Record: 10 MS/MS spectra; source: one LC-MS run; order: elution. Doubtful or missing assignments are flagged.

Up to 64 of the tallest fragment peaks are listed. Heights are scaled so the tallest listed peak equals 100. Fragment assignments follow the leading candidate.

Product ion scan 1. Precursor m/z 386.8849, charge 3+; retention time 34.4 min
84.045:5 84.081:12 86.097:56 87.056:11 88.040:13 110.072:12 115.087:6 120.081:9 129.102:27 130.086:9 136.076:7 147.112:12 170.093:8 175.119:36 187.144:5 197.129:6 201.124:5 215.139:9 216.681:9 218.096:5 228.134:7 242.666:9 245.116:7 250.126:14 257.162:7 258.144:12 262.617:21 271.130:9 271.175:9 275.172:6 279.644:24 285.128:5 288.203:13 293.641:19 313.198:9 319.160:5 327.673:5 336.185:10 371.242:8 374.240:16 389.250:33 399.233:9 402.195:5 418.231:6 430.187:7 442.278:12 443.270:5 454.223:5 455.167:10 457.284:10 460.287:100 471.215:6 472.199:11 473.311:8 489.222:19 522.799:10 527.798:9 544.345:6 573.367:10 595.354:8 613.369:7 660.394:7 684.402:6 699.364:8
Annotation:
175.12 y1
288.20 y2
389.25 y3
460.29 y4
573.37 y5
457.28 y8²⁺
522.80 y9²⁺
402.20 b3
489.22 b4
245.12 b4²⁺
293.64 b5²⁺
699.36 b6
271.18 y2-NH3
371.24 y3-H2O
442.28 y4-H2O
443.27 y4-NH3
471.22 b4-H2O
472.20 b4-NH3
285.13 b5-NH3²⁺
87.06 a1
218.10 a2
187.14 internal TI-CO
197.13 internal TI-H2O
215.14 internal TI
86.10 L/I immonium
Peptide call: NMRSPIATIR
Reliability: 0.99
Next best: none
Modified residues: none
Precursor error: -0.9 ppm
Bond coverage: 9 of 9
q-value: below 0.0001
Source protein: WD repeat-containing protein 37 (Wdr37, Q8CBE3)
Residues whose order the peaks leave open: none
Probably co-isolated: IRELTAVVQK [z=3] - y1 147.11, y2 275.17, y3 374.24, b3 399.23, y4 473.31, y5 544.35, b5 613.37, b6 684.40

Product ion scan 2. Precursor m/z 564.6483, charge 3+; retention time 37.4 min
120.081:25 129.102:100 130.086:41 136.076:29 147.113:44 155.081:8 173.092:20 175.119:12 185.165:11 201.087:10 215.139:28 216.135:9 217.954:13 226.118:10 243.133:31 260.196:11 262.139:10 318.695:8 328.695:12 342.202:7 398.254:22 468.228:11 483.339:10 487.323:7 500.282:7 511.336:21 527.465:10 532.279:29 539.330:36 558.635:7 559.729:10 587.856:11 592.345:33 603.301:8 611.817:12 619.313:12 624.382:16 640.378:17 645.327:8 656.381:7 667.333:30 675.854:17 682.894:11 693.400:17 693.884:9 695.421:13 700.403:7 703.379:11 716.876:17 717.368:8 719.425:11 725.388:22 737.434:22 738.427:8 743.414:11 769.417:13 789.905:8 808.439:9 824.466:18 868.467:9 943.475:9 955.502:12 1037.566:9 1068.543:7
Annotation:
147.11 y1
260.20 y2
487.32 y4
624.38 y5
695.42 y6
824.47 y7
955.50 y8
539.33 b5
318.70 b6²⁺
737.43 b7
868.47 b8
1068.54 b10
603.30 b11²⁺
667.33 b12²⁺
716.88 b13²⁺
129.10 y1-H2O
130.09 y1-NH3
719.43 b7-H2O
511.34 a5
558.64 precursor-H2O³⁺
Peptide call: TPRALPTMEAHQVIK
Reliability: 0.99
Next best: none
Modified residues: none
Precursor error: +2.5 ppm
Bond coverage: 10 of 14
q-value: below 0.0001
Source protein: E3 ubiquitin-protein ligase MYCBP2 (Mycbp2, Q7TPH6)
Residues whose order the peaks leave open: T1-L5

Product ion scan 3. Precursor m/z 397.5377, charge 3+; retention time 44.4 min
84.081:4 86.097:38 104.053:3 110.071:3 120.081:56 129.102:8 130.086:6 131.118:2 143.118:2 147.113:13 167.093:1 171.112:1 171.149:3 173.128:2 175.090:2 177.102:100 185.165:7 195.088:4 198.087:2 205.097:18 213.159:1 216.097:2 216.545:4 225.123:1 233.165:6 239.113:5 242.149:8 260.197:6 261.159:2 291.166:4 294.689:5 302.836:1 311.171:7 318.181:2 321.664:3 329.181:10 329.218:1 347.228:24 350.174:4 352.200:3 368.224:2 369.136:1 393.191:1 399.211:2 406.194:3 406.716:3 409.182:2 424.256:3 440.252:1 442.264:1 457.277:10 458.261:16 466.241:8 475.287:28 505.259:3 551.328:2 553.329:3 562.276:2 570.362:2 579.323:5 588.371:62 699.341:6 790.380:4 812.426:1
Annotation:
399.21 y3
562.28 y4
790.38 y6
329.18 y5-H2O²⁺
175.09 a2
86.10 L/I immonium
104.05 M immonium
110.07 H immonium
Peptide call: MAVVDIYHSR
Reliability: 0.55
Next best: none

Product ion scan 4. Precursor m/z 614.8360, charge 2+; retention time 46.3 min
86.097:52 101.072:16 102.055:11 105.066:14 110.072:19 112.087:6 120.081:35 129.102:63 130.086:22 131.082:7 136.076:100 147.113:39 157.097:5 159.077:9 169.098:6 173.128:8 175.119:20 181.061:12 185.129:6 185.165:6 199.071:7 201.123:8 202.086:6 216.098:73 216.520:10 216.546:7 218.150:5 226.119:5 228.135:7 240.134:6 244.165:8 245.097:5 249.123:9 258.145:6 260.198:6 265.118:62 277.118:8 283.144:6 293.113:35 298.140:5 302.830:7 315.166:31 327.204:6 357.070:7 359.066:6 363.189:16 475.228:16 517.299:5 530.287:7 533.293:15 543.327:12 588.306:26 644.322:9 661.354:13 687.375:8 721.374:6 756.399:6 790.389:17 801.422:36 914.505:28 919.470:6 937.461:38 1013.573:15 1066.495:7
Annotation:
175.12 y1
475.23 y4
588.31 y5
687.38 y6
801.42 y7
914.51 y8
1013.57 y9
216.10 b2
315.17 b3
199.07 b2-NH3
298.14 b3-NH3
327.20 internal VIN
86.10 L/I immonium
101.07 Q immonium
102.06 E immonium
112.09 R-NH3 immonium
Peptide call: SQVINVIGNER
Reliability: 0.99
Next best: none
Modified residues: none
Precursor error: +0.2 ppm
Bond coverage: 7 of 10
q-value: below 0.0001
Source protein: Dedicator of cytokinesis protein 1 (Dock1, Q8BUR4)
Residues whose order the peaks leave open: S1-Q2, G8-E10
Probably co-isolated: YEFEQGLSEK [z=2] - y1 147.11, b2 293.11, y3 363.19, y5 533.29, y6 661.35, y7 790.39, y8 937.46

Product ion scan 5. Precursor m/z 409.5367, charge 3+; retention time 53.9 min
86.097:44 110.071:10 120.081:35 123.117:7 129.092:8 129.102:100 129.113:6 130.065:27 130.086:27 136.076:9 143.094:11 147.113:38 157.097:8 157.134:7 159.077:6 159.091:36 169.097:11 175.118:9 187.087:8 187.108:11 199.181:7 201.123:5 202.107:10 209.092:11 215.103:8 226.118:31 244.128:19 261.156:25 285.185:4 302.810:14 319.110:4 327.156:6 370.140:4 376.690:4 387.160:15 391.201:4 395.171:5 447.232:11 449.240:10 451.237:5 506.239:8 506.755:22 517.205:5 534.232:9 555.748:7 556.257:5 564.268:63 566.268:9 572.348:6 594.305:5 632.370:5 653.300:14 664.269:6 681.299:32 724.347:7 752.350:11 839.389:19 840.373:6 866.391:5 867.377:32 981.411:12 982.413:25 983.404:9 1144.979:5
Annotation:
147.11 y1
261.16 y2
447.23 y3
594.31 y4
449.24 y6²⁺
506.76 y7²⁺
564.27 y8²⁺
215.10 b2
129.10 y1-H2O
130.09 y1-NH3
244.13 y2-NH3
724.35 y5-NH3
187.11 a2
387.16 internal DDR
534.23 internal DDRF
120.08 F immonium
129.11 R immonium
159.09 W immonium
Peptide call: VDDRFFWNK
Reliability: 0.99
Next best: none
Modified residues: none
Precursor error: +0.2 ppm
Bond coverage: 7 of 8
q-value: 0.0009
Residues whose order the peaks leave open: R4-F5

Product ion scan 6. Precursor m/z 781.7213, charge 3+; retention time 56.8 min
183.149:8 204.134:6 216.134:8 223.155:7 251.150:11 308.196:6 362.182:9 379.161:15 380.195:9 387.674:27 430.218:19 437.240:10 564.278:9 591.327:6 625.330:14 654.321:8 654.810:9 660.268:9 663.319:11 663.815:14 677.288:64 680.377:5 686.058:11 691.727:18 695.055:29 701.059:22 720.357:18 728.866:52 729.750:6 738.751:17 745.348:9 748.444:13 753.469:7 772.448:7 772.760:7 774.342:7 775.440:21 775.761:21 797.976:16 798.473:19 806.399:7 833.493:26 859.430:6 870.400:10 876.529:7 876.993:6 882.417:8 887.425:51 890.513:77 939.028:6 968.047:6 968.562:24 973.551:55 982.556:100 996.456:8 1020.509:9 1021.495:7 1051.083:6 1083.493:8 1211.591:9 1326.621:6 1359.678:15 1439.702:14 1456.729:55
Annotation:
1359.68 y12
1456.73 y13
728.87 y13²⁺
677.29 b6
774.34 b7
387.67 b7²⁺
887.43 b8
1439.70 y13-NH3
720.36 y13-NH3²⁺
660.27 b6-NH3
379.16 b7-NH3²⁺
870.40 b8-NH3
859.43 a8
308.20 internal PLP
437.24 internal PPLE
Peptide call: FDKDGNPLPPLETNTENSKNL
Reliability: 0.90
Next best: none
Modified residues: none
Precursor error: +1.3 ppm
Bond coverage: 4 of 20
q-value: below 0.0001
Source protein: BC005685 protein (BC005685, Q99J11)
Residues whose order the peaks leave open: F1-N6, P10-L21

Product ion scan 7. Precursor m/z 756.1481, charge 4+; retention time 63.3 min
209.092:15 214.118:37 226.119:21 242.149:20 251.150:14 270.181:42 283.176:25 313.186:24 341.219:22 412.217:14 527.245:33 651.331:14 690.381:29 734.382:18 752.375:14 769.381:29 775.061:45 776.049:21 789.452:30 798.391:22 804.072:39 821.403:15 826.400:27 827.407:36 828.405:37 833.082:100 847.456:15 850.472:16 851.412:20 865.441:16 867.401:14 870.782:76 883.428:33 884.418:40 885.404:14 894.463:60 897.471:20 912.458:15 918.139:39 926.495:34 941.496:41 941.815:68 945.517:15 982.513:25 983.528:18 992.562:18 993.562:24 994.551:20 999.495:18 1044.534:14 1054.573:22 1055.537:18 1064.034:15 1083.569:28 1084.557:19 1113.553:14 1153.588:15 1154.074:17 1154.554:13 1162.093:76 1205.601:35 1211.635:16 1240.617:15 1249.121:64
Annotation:
690.38 y6
789.45 y7
926.50 y8
651.33 y11²⁺
999.50 y17²⁺
1064.03 y18²⁺
1113.55 y19²⁺
1162.09 y20²⁺
775.06 y20³⁺
1205.60 y21²⁺
804.07 y21³⁺
1249.12 y22²⁺
833.08 y22³⁺
870.78 y23³⁺
894.46 y24³⁺
918.14 y25³⁺
941.82 y26³⁺
270.18 b3
341.22 b4
1153.59 y20-NH3²⁺
1240.62 y22-NH3²⁺
214.12 internal AAA
242.15 internal VAA
313.19 internal VAAA
Peptide call: VVAAALSSPVEAARNFHNNFHVTAETLR
Reliability: 0.99
Next best: none
Modified residues: none
Precursor error: +1.7 ppm
Bond coverage: 14 of 27
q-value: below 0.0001
Residues whose order the peaks leave open: A12-H17, N18-F20, T23-R28

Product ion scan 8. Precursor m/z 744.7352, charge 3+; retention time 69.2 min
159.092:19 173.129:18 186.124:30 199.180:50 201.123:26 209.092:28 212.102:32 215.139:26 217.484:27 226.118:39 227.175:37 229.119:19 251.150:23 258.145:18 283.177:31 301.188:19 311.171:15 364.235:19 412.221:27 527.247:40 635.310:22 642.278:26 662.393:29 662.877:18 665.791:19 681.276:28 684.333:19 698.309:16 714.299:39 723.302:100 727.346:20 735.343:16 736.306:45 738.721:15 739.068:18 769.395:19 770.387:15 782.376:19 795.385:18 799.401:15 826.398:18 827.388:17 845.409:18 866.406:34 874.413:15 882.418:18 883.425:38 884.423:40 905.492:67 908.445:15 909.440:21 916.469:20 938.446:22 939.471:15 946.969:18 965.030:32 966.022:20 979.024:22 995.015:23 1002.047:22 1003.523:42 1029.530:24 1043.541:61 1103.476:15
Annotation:
909.44 y7
946.97 y15²⁺
1003.52 y16²⁺
227.18 b2
662.39 b11²⁺
905.49 b15²⁺
979.02 b16²⁺
1043.54 b17²⁺
258.15 y2-H2O
845.41 y14-NH3²⁺
938.45 y15-NH3²⁺
995.02 y16-NH3²⁺
199.18 a2
738.72 precursor-H2O³⁺
739.07 precursor-NH3³⁺
159.09 W immonium
Peptide call: LIIWSPVRRSDVSWNFEK
Reliability: 0.90
Next best: none
Modified residues: none
Precursor error: -0.6 ppm
Bond coverage: 6 of 17
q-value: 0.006
Source protein: Glutathione peroxidase 2 (Gpx2, Q9JHC0)
Residues whose order the peaks leave open: W4-D11, V12-N15

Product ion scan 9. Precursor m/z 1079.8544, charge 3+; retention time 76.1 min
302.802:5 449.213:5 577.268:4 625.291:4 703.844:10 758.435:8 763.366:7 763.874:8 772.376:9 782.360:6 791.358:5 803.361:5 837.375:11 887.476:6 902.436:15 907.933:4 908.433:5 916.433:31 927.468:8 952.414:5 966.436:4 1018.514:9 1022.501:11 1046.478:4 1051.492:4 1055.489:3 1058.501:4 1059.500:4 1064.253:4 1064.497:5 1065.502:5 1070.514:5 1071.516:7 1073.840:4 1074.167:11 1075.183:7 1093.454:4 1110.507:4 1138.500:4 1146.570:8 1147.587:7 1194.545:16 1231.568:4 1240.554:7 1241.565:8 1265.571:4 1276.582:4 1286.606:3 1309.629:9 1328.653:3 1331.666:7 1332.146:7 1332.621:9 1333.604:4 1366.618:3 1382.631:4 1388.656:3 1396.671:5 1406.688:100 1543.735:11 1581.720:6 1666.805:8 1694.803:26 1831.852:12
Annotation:
758.44 y6
887.48 y7
1018.51 y8
1146.57 y9
1309.63 y10
1406.69 y11
703.84 y11²⁺
1543.74 y12
772.38 y12²⁺
1022.50 y18²⁺
449.21 b3
577.27 b4
803.36 b6
966.44 b7
1194.55 b9
1265.57 b10
1366.62 b11
1581.72 b14
791.36 b14²⁺
1694.80 b15
1831.85 b16
916.43 b16²⁺
1046.48 b18²⁺
1110.51 b19²⁺
1240.55 b21²⁺
1382.63 b24²⁺
1388.66 y11-H2O
763.37 y12-H2O²⁺
763.87 y12-NH3²⁺
927.47 y16-H2O²⁺
1071.52 y19-NH3²⁺
782.36 b14-H2O²⁺
907.93 b16-NH3²⁺
1231.57 b21-H2O²⁺
1666.81 a15
1073.84 precursor-H2O³⁺
1074.17 precursor-NH3³⁺
908.43 b16-NH3²⁺ iso1
Peptide call: YERQPEYLDATGGTLHPYQMEGLNWLR
Reliability: 0.99
Next best: none
Modified residues: none
Precursor error: +2.0 ppm
Bond coverage: 16 of 26
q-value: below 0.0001
Source protein: Chromodomain-helicase-DNA-binding protein 4 (Chd4, Q6PDQ2)
Residues whose order the peaks leave open: Y1-R3, P5-E6, L8-D9, G12-T14, G22-N24, W25-R27

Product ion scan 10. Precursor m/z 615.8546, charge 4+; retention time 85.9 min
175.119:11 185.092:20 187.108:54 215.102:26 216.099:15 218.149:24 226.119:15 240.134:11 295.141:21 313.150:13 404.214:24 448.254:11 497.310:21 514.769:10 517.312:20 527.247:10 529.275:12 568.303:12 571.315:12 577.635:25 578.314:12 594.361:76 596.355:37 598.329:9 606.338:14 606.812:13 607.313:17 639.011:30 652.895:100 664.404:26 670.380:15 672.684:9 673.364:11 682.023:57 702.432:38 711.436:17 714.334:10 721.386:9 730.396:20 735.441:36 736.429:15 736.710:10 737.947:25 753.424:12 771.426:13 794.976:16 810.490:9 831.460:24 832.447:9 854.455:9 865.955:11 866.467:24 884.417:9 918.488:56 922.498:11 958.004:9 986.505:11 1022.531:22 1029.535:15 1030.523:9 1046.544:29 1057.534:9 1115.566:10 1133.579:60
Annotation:
497.31 y5
594.36 y6
596.36 y11²⁺
652.90 y12²⁺
702.43 y13²⁺
737.95 y14²⁺
794.98 y15²⁺
215.10 b2
571.32 b5
670.38 b6
771.43 b7
986.51 b9
529.28 b10²⁺
753.42 b7-H2O
854.46 b8-H2O
187.11 a2
448.25 internal PPPGV
Peptide call: DVLKDVTTNAVLAWRAIPPPGVK
Reliability: 0.99
Next best: none
Modified residues: none
Precursor error: -0.3 ppm
Bond coverage: 11 of 22
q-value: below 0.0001
Source protein: BC005685 protein (BC005685, Q99J11)
Residues whose order the peaks leave open: D1-V2, L3-D5, A13-I17, P19-K23

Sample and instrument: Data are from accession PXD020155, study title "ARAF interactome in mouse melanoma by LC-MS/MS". The sample analysed here came from Mus musculus. The sample: strain: NRAS-mutated mouse melanoma cells; material: cultured melanoma cells; medium: HAM F-12 with 10% fetal bovine serum; extract: anti-ARAF immunoprecipitation, on-bead tryptic digest. Digested with trypsin. These are HCD spectra acquired on Q Exactive HF-X.